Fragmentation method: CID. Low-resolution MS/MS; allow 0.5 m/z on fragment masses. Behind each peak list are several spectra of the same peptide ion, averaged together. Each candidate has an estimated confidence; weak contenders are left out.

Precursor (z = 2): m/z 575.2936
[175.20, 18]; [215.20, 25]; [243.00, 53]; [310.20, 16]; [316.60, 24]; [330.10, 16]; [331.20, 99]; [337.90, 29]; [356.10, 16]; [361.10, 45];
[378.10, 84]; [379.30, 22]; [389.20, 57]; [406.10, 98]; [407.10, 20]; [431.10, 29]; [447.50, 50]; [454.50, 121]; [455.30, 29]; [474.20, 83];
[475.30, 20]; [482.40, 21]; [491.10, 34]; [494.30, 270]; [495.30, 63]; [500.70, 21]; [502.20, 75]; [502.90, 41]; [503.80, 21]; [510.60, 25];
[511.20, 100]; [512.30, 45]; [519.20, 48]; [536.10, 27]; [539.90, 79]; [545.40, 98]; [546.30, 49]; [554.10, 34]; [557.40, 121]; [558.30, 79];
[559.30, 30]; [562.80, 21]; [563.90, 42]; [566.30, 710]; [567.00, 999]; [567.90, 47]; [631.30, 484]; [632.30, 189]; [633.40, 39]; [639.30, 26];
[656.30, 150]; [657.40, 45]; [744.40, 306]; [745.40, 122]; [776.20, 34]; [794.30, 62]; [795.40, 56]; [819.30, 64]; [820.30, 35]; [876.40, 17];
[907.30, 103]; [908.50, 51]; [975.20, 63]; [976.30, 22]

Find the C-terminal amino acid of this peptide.
R (arginine).

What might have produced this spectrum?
{"AGNYIHYGVR": 0.99}

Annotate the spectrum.
566.30 precursor-H2O++, 631.30 y5+, 744.40 y6+, 494.30 y4+, 632.30 y5+ isotope, 656.30 b6+, 745.40 y6+ isotope, 454.50 y7++, 907.30 y7+, 511.20 y8++, 331.20 y3+, 406.10 b4+, 378.10 a4+, 502.20 b5-NH3+, 819.30 b7+, 495.30 y4+ isotope, 389.20 b4-NH3+, 243.00 b3+, 519.20 b5+, 657.40 b6+ isotope, 820.30 b7+ isotope, 639.30 b6-NH3+, 215.20 a3+, 407.10 b4+ isotope, 876.40 b8+

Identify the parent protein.
Transketolase 1 (tktA, P27302), residues 401 to 410 (shared; other genes: 1).

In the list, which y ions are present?
y3, y4, y5, y6, y7 and y8.